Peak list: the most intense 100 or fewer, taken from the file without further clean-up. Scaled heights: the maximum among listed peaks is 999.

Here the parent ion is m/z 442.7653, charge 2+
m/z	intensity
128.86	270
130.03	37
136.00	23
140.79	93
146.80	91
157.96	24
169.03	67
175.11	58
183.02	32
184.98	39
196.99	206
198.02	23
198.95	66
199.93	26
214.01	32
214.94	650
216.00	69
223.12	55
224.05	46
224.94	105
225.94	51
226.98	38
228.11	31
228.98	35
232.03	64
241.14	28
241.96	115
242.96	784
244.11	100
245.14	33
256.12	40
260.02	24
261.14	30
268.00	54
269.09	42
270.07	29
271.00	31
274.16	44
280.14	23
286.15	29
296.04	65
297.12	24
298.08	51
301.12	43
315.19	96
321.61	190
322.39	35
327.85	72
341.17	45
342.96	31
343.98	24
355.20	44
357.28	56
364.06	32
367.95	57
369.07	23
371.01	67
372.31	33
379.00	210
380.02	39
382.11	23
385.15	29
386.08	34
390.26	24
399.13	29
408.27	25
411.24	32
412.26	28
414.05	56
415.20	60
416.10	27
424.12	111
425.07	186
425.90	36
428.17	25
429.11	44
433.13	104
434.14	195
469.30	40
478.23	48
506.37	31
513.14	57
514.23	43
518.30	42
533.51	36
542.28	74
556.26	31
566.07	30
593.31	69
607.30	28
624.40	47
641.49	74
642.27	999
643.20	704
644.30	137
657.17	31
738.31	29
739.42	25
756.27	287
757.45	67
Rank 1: QIEAAKPK, probability 98%
Mods: none
Error: +3.8 ppm
Intensity explained: 28%
Precursor neutral mass: 883.516 Da
Residues the ladder does not order: K6-P7
Labelled peaks: 146.80 y(1)+, 643.20 y(6)+, 756.27 y(7)+, 379.00 y(7)++, 241.96 b(2)+, 371.01 b(3)+, 513.14 b(5)+, 128.86 y(1)-H2O+, 224.94 b(2)-NH3+, 424.12 b(4)-H2O+, 425.07 b(4)-NH3+, 214.01 a(2)+, 425.90 b(4)-NH3+ isotope, 644.30 y(6)+ isotope, 757.45 y(7)+ isotope

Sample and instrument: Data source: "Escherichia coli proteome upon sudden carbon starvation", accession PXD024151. The origin of the sample is Escherichia coli. Sample conditions: material: cells. Proteins were proteolysed with trypsin. The mass spectrometer used was LTQ Orbitrap Elite, with CID as the fragmentation method. Fragment masses are of low resolution, good to about 0.5 m/z.